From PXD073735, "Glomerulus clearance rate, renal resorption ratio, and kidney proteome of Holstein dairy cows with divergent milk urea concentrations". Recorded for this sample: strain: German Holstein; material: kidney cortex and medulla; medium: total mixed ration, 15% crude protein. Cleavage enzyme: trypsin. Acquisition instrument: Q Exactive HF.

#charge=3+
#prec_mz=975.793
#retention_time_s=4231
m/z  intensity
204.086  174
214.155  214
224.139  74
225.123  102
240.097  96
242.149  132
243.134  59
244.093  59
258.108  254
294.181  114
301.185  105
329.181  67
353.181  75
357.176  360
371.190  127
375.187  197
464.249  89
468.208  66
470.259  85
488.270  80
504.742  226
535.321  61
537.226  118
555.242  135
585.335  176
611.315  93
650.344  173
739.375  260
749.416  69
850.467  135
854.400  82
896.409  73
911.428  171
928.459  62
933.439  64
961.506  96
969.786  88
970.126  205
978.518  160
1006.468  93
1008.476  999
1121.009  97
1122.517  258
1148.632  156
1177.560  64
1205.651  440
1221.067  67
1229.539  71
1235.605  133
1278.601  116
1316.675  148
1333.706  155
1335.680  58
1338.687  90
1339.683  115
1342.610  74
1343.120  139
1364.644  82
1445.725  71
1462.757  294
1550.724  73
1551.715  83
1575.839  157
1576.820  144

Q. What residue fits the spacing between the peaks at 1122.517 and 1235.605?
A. Gap: 113.088 | Match: leucine or isoleucine (L/I) | Residue mass: 113.084

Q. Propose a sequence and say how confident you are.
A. QLENSLNDFGEKWELNPGDGAFYGPK, confident

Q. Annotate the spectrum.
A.
| m/z | ion |
|---|---|
| 214.155 | a2 |
| 224.139 | b2-H2O |
| 225.123 | b2-NH3 |
| 242.149 | b2 |
| 243.134 | internal-LE |
| 244.093 | internal-EN |
| 301.185 | y3 |
| 353.181 | b3-H2O |
| 357.176 | internal-LEN |
| 371.190 | b3 |
| 464.249 | y4 |
| 468.208 | b4-NH3 |
| 504.742 | y10++ |
| 555.242 | b5-NH3 |
| 611.315 | y5 |
| 739.375 | y7 |
| 854.400 | y8 |
| 896.409 | b8-H2O |
| 911.428 | y9 |
| 969.786 | parent-H2O+++ |
| 970.126 | parent-NH3+++ |
| 1006.468 | y18++ |
| 1008.476 | y10 |
| 1121.009 | y20++ |
| 1122.517 | y11 |
| 1177.560 | y21++ |
| 1221.067 | y22++ |
| 1229.539 | b11-H2O |
| 1235.605 | y12 |
| 1342.610 | y24++ |
| 1343.120 | y24++ M+1 |
| 1364.644 | y13 |
| 1550.724 | y14 |
| 1551.715 | y14 M+1 |

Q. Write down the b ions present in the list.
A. b2 and b3.

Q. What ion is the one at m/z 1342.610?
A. The m/z 1342.610 peak is y24++, meaning the last 24 residues (ENSLNDFGEKWELNPGDGAFYGPK), charge 2+.